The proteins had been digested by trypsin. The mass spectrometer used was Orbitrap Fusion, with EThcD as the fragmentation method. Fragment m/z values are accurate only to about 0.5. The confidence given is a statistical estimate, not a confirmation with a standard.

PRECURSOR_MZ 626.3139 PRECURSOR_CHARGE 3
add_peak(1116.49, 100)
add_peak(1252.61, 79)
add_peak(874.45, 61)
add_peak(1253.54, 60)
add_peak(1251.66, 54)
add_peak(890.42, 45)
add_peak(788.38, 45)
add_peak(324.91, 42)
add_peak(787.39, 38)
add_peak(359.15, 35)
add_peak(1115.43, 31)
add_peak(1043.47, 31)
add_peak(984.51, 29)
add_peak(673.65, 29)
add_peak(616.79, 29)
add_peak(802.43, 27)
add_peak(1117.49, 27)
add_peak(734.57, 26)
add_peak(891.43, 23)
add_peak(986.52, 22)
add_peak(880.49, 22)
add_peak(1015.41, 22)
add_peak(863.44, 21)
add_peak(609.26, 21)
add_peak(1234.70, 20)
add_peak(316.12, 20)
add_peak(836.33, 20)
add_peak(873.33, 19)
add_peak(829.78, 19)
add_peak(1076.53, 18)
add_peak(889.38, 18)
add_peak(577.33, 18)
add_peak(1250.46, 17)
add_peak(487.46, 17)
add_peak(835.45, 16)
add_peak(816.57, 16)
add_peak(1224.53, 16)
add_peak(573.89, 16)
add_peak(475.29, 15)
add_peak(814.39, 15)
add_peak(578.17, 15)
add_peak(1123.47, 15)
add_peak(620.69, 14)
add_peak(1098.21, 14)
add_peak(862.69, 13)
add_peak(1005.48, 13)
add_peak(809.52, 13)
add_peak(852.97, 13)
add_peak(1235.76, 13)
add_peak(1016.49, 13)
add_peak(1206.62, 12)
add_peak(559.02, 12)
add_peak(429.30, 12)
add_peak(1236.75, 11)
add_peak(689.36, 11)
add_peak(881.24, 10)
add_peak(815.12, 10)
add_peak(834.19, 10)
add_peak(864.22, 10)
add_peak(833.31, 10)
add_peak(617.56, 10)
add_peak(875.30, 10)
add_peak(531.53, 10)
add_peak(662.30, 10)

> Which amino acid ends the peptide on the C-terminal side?
Lysine (K)

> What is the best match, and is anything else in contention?
TSVDTGREAAAEVTNLDK 95%

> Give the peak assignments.
359.15 z3 | 689.36 y6 | 734.57 c7 | 787.39 z15(2+) | 802.43 z7 | 863.44 c8 | 873.33 z8 | 874.45 c17(2+) | 880.49 z17(2+) | 889.38 y8 | 1005.48 c10 | 1015.41 z10 | 1076.53 c11